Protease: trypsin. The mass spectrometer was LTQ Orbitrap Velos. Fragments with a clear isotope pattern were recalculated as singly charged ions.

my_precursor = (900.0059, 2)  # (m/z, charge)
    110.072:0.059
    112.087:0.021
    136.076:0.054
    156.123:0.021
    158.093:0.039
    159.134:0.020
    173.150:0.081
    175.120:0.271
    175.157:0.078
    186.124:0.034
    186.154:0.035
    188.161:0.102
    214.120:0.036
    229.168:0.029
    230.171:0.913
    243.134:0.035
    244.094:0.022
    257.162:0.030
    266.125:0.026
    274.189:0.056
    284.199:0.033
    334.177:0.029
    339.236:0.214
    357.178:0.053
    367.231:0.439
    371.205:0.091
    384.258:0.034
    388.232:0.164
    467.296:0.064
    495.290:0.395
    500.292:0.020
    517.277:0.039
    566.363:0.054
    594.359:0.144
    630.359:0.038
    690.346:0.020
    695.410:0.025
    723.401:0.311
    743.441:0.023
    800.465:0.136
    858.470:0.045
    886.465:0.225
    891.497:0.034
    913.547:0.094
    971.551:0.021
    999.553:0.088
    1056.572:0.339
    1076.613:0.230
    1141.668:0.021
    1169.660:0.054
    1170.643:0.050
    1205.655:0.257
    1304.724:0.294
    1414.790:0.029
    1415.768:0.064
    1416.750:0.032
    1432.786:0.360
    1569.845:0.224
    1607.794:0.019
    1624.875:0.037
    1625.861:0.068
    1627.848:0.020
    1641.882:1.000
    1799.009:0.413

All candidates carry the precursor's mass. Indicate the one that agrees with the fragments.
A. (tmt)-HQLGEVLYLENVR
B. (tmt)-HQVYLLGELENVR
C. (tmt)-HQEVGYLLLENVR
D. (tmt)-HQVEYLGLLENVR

Candidate D: (tmt)-HQVEYLGLLENVR.

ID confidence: 99%
Peak identities: 110.072 imm. H; 112.087 imm. R-NH3; 136.076 imm. Y; 158.093 y1-NH3+; 175.120 y1+; 186.124 int NV-CO; 214.120 int NV; 230.171 tag ion; 243.134 int LE; 244.094 int EN; 257.162 y2-NH3+; 274.189 y2+; 284.199 int LGL; 334.177 int YLG; 339.236 a1+; 357.178 int QVE; 367.231 b1+; 371.205 y3-NH3+; 388.232 y3+; 467.296 a2+; 495.290 b2+; 517.277 y4+; 566.363 a3+; 594.359 b3+; 630.359 y5+; 695.410 a4+; 723.401 b4+; 743.441 y6+; 800.465 y7+; 858.470 a5+; 886.465 b5+; 891.497 precursor-NH3++; 913.547 y8+; 971.551 a6+; 999.553 b6+; 1056.572 b7+; 1076.613 y9+; 1141.668 a8+; 1169.660 b8+; 1205.655 y10+; 1304.724 y11+; 1415.768 y12-NH3+; 1432.786 y12+; 1799.009 precursor+